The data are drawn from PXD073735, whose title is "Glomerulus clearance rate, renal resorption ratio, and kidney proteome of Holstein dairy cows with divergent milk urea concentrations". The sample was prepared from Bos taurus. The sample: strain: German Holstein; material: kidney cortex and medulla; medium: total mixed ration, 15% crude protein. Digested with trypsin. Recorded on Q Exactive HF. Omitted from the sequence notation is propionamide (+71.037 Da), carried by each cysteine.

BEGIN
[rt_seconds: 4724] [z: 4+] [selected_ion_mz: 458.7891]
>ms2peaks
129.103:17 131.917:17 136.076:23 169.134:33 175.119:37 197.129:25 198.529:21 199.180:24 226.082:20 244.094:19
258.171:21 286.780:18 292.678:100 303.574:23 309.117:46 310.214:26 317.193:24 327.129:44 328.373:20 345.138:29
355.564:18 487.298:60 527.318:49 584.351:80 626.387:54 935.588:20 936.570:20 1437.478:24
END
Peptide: KVVEAVPVLLSIPGLAAR (very likely)
Modifications: none
Calculated monoisotopic mass: 1831.1295 Da
Intensity explained: 56%
Backbone bonds with an ion: 7 of 17
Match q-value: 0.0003
Protein: Cytochrome P450 2D14 (CYP2D14, Q01361)
Position in protein: 225-242
Organism: Bos taurus
Order not shown by the fragments: K1-A5, P7-L9, L10-I12, G14-L15
Ion assignments: 292.678 y6++ | 584.351 y6+ | 487.298 y5+ | 626.387 b6+ | 527.318 b5+ | 175.119 y1+ | 169.134 int(VP-CO) | 310.214 b3-NH3+ | 197.129 int(VP) | 317.193 y3+ | 935.588 b9+